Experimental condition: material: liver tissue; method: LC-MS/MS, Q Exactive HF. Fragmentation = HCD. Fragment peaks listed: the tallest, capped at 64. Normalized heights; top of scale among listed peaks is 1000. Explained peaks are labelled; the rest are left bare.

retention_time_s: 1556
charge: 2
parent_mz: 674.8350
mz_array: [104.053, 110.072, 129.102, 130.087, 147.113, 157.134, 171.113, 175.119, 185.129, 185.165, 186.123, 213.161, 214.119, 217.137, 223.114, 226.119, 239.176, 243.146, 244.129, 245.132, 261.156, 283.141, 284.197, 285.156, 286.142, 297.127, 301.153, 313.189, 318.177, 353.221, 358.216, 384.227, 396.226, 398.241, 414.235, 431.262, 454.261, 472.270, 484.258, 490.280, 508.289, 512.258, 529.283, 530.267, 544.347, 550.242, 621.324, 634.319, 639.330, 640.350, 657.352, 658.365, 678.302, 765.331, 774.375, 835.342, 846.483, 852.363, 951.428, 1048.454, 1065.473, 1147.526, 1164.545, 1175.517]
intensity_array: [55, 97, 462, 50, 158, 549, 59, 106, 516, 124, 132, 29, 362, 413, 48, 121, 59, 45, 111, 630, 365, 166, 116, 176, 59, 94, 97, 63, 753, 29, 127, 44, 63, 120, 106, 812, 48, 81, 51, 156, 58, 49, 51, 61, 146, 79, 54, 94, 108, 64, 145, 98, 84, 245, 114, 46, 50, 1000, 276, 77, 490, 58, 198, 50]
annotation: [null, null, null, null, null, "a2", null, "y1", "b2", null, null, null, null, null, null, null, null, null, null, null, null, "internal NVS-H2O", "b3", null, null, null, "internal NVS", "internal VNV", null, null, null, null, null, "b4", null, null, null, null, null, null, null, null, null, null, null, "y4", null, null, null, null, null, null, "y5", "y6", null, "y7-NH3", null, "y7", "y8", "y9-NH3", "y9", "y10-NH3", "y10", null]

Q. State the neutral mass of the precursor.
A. A neutral mass of 1347.655 Da follows from (m/z − 1.00728) × 2.

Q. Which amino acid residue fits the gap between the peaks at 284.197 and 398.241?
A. They sit 114.044 apart, and that matches asparagine (N) (residue mass 114.043).

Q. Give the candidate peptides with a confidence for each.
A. {"AIVNVSSQC(cam)SQR": "99%"}